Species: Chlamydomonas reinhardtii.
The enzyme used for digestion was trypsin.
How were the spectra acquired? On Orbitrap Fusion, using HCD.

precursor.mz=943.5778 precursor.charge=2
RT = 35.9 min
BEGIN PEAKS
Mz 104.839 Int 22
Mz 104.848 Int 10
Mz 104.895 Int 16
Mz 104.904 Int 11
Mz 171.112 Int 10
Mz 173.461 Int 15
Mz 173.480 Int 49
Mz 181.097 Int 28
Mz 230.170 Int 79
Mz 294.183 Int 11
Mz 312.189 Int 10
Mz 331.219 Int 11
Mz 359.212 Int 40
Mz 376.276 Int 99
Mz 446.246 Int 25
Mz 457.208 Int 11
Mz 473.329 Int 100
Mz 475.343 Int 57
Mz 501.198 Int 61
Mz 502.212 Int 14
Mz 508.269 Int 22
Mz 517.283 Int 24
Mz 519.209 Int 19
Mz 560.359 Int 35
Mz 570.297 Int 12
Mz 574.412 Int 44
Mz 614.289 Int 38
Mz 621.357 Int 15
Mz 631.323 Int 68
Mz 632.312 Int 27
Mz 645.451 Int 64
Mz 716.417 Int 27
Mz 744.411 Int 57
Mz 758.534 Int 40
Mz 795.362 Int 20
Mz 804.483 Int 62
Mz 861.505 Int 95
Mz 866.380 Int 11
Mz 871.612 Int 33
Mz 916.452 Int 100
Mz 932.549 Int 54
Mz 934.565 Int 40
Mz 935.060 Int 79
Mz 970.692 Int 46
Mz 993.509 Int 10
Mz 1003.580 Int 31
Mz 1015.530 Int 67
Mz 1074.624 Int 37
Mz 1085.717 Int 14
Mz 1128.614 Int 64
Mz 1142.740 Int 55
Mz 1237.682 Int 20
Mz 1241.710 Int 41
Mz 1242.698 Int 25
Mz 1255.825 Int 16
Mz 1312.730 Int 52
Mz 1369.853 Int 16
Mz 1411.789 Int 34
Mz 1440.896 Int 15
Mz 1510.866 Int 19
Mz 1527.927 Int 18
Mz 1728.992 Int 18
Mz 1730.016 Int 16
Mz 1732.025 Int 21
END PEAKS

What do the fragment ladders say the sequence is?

Since the precursor at m/z 943.5778 has charge 2+, its neutral mass is 1885.141 Da.

y ladder as read from the C-terminus, with water plus a proton (19.018) as the base:
y1 376.276: +357.258 = K(+229.16)
y2 475.343: +99.067 = V
y3 574.412: +99.069 = V
y4 645.451: +71.039 = A
y5 758.534: +113.083 = L/I
y6 871.612: +113.078 = L/I
y7 970.692: +99.080 = V
y8 1085.717: +115.025 = D
y9 1142.740: +57.023 = G
y10 1255.825: +113.085 = L/I
y11 1369.853: +114.028 = N
y12 1440.896: +71.043 = A
y13 1527.927: +87.031 = S
Step from the final y ion to the whole peptide (MH+): 358.22 = E with the terminal +229.16

b series, read from the N-terminus, beginning at a proton (1.007):
b1 359.212: +358.205 = E with the terminal +229.16
b2 446.246: +87.034 = S
b3 517.283: +71.037 = A
b4 631.323: +114.040 = N
b5 744.411: +113.088 = L/I
b7 916.452: +172.041 = maybe D + G; order not shown
b8 1015.530: +99.078 = V
b9 1128.614: +113.084 = L/I
b10 1241.710: +113.096 = L/I
b11 1312.730: +71.020 = A
b12 1411.789: +99.059 = V
b13 1510.866: +99.077 = V
Last b ion to whole peptide (MH+, less water): 357.27 = K(+229.16)

The peptide assignment is [TMT6plex]-ESANIGDVIIAVVK[TMT6plex], for which the calculated mass is 1885.129 Da. The steps do not tell L from I, so the letters chosen there are not shown by the ladders.

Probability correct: 99%
Peak annotations:
171.112: internal IG
230.170: whole tag
331.219: a1
359.212: b1
376.276: y1
446.246: b2
475.343: y2
517.283: b3
574.412: y3
614.289: b4-NH3
631.323: b4
645.451: y4
716.417: a5
744.411: b5
758.534: y5
871.612: y6
916.452: b7
934.565: precursor-H2O^2
935.060: precursor-NH3^2
970.692: y7
1015.530: b8
1085.717: y8
1128.614: b9
1142.740: y9
1241.710: b10
1255.825: y10
1312.730: b11
1369.853: y11
1411.789: b12
1440.896: y12
1510.866: b13
1527.927: y13